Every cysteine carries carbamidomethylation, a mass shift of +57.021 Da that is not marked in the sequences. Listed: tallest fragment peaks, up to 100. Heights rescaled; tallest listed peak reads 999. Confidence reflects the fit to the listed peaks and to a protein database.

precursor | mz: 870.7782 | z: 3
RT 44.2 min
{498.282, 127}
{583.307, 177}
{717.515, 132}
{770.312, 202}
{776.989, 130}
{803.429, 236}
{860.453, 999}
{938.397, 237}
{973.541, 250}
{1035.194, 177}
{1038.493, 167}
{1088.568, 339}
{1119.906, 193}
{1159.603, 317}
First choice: SVPQDWNEVPVSIADLGGTEIDLR (about even, 60%)
Neutral mass: 2609.313 Da
Identified fragments: 803.429: y7, 860.453: y8, 973.541: y9, 1088.568: y10, 1159.603: y11, 938.397: b8-H2O, 770.312: int(PQDWNE)

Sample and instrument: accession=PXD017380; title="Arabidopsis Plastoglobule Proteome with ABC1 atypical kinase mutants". The sample was sourced from Arabidopsis thaliana. Experimental condition: strain: Col-0; time: 2.5 weeks growth; medium: soil, 16 hour photoperiod. Enzyme: trypsin. The experiment used Q Exactive as its mass spectrometer.